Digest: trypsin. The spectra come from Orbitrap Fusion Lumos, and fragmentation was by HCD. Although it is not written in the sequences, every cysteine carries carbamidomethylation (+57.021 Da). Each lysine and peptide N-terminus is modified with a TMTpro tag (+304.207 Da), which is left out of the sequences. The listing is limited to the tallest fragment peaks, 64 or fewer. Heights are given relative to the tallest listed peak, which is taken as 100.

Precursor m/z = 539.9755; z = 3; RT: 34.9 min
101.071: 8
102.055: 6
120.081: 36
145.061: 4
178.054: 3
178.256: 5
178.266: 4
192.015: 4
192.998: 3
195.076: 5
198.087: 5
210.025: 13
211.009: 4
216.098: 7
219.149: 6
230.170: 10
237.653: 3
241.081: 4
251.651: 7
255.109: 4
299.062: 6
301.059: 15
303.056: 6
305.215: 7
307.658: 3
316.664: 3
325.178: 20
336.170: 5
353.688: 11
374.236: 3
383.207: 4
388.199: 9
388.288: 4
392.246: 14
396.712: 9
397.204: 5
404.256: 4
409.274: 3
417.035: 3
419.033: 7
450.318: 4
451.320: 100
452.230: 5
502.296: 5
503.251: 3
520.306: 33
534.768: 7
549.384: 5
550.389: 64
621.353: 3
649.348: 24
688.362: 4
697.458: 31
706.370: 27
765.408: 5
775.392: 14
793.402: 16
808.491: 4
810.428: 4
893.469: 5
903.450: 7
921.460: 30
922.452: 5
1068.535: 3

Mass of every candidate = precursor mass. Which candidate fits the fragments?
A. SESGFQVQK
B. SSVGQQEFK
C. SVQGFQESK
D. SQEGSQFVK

SQEGSQFVK, labeled D.

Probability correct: 99%
Assignments:
m/z 101.07: Imm-Q
m/z 102.06: Imm-E
m/z 120.08: Imm-F
m/z 145.06: GS internal
m/z 198.09: SQ-H2O internal
m/z 216.10: SQ internal
m/z 305.22: cleaved tag
m/z 392.25: b1
m/z 451.32: y1
m/z 502.30: b2-H2O
m/z 520.31: b2
m/z 550.39: y2
m/z 621.35: a3
m/z 649.35: b3
m/z 688.36: b4-H2O
m/z 697.46: y3
m/z 706.37: b4
m/z 765.41: a5
m/z 775.39: b5-H2O
m/z 793.40: b5
m/z 808.49: y4-NH3
m/z 893.47: a6
m/z 903.45: b6-H2O
m/z 921.46: b6
m/z 1068.54: b7